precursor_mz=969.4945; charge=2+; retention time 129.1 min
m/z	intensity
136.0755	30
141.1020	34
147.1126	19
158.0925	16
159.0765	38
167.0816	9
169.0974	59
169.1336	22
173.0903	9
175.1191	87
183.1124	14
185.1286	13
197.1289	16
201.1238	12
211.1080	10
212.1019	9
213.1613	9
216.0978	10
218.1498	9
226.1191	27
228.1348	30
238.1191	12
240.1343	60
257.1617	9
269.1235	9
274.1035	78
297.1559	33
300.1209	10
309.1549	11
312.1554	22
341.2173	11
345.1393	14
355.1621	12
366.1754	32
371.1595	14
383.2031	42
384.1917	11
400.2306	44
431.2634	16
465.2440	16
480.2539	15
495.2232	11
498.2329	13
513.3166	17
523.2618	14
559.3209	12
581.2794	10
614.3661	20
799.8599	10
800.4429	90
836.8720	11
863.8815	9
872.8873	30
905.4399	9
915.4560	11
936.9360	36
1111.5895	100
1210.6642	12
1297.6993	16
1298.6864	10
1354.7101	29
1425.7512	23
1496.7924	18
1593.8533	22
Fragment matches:
- int AP-CO, 141.1020
- y1-NH3, 158.0925
- b2, 159.0765
- int AP, 169.0974
- int VP-CO, 169.1336
- y1, 175.1191
- int VP, 197.1289
- int AGS, 216.0978
- int PQ, 226.1191
- int APA, 240.1343
- b3, 274.1035
- int PAAG, 297.1559
- int PVD, 312.1554
- b4, 345.1393
- int ADAP, 355.1621
- y3-NH3, 383.2031
- y3, 400.2306
- b6-H2O, 495.2232
- int PVDW, 498.2329
- y4, 513.3166
- y5, 614.3661
- y6, 800.4429
- y7, 915.4560
- y9, 1111.5895
- y10, 1210.6642
- y11, 1297.6993
- y12, 1354.7101
- y13, 1425.7512
- y14, 1496.7924
- y15, 1593.8533
Candidate: SADAPAAGSVPVDWTLPQR
Reliability: very high
Modifications: none; Chemical formula: C85H132N24O28; Monoisotopic mass: 1936.9643 Da; Intensity explained: 67%; Bond coverage: 15 of 18; Organism: Chlamydomonas reinhardtii; Order not fixed by the main ion series: S1-A2, P11-V12, P17-Q18

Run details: The biological source of the sample is Chlamydomonas reinhardtii. The study characterises the ciliary glycocalyx of Chlamydomonas reinhardtii, whose main component is the mucin-like glycoprotein FMG1B, using cryo-EM, cryo-ET and proteomics, and compares wild type with fmg1b and fmg1a-fmg1b mutants. The runs deposited here are in-source CID LC-MS/MS analyses of isolated cilia from the wild-type strain, used to identify N-glycosites of FMG1B. Sample conditions: strain: M32; genotype: wild type; material: isolated cilia. The digestion used trypsin. Measured on Q Exactive HF (HCD).